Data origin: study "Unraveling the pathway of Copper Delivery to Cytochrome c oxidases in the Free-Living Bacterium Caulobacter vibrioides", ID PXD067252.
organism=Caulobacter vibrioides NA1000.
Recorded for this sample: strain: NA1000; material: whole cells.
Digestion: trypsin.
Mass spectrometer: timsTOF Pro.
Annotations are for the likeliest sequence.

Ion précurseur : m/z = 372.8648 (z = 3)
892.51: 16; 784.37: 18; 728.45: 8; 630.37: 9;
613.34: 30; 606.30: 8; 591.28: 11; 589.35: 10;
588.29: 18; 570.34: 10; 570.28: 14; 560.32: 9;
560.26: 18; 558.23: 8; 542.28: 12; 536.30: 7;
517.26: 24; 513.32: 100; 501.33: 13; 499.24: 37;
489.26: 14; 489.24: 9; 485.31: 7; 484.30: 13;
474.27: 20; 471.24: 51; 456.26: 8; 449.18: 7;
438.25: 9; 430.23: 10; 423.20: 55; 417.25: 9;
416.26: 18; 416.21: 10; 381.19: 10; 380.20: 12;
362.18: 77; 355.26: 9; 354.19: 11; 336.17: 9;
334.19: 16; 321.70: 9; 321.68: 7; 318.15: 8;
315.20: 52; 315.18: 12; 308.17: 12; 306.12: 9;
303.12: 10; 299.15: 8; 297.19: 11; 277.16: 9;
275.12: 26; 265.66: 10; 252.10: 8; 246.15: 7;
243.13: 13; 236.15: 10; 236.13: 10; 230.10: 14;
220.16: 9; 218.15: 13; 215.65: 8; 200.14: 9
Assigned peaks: 218.15 y2 +AK, 315.20 y3 +P, 430.23 y4 +D, 243.13 b2 +EI, 380.20 b3 +H, 517.26 b4 +H, 588.29 b5 +A, 297.19 y3-18, 362.18 b3-18, 499.24 b4-18, 570.28 b5-18, 784.37 b7-18, 489.26 a4, 308.17 HAV internal, 423.20 HAVD internal
Peptide call: EIHHAVDPAK
Chance of being right: 0.99
PTMs: none; Error: +0.2 ppm; Matched intensity: 36%; Source protein: Integral membrane protein (CCNA_00352, A0A0H3C4C4)